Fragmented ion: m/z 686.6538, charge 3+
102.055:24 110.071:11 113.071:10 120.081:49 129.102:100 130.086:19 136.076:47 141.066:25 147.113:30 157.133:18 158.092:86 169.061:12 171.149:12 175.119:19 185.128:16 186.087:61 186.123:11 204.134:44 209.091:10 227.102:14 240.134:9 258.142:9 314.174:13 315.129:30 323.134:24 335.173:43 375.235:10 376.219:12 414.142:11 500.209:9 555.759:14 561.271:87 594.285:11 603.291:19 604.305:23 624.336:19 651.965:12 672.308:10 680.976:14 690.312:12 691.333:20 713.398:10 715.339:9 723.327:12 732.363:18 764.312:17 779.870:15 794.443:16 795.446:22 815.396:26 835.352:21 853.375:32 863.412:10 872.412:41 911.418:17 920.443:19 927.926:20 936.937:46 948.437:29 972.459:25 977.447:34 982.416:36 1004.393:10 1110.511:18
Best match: NAENAIEALKEYEPEMGK plus a sodium ion in place of a proton (+21.982 Da), site not determined (high)
Observed mass: 2056.940 Da
Fragment ions:
102.055 Imm-E
129.102 y1-H2O
130.086 y1-NH3
136.076 Imm-Y
147.113 y1
157.133 internal AI-CO
158.092 a2
169.061 b2-NH3
185.128 internal AI
186.087 b2
186.123 y2-H2O
204.134 y2
209.091 internal EP-H2O
227.102 internal EP
240.134 internal KE-H2O
258.142 internal KE
315.129 b3
335.173 y3
500.209 b5
555.759 y9 2+
561.271 y5
594.285 b11-H2O 2+
603.291 b11 2+
680.976 prec-NH3 3+
690.312 y6
723.327 y12 2+
764.312 b7
779.870 y13 2+
815.396 y14 2+
835.352 b8
853.375 y7
863.412 y15-H2O 2+
872.412 y15 2+
920.443 a9
936.937 y16 2+
948.437 b9
972.459 y17 2+
982.416 y8
1110.511 y9

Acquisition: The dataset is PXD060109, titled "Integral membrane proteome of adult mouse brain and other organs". organism=Mus musculus. Digestion protease: trypsin.